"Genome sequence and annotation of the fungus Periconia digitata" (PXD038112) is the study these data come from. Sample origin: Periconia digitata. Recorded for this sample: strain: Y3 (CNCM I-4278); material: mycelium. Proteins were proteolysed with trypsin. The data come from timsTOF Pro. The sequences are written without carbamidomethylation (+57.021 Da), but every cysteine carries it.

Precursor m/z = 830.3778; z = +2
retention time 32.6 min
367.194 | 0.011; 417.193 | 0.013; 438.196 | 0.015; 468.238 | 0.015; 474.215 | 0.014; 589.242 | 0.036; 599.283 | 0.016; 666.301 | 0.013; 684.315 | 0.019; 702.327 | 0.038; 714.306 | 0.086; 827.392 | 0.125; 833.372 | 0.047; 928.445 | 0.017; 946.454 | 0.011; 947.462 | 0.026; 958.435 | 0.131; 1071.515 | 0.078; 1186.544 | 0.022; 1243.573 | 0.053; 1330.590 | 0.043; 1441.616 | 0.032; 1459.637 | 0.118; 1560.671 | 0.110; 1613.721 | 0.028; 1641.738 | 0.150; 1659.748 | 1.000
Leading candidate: VTESGDLMLDMTGYK - 0.99
Modified residues: none
Monoisotopic mass: 1658.7532 Da
Error: -7.3 ppm
Bonds covered: 12 of 14
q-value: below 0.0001
Residues the ladder does not order: G13-K15
Assigned peaks: 1659.748 -> precursor, 958.435 -> y8, 827.392 -> y7, 1459.637 -> y13, 1560.671 -> y14, 714.306 -> y6, 1071.515 -> y9, 1243.573 -> y11, 833.372 -> b8, 1330.590 -> y12, 702.327 -> b7, 589.242 -> b6, 1441.616 -> y13-H2O, 1186.544 -> y10, 684.315 -> b7-H2O, 928.445 -> b9-H2O, 599.283 -> y5, 468.238 -> y4, 474.215 -> b5, 417.193 -> b4, 946.454 -> b9, 367.194 -> y3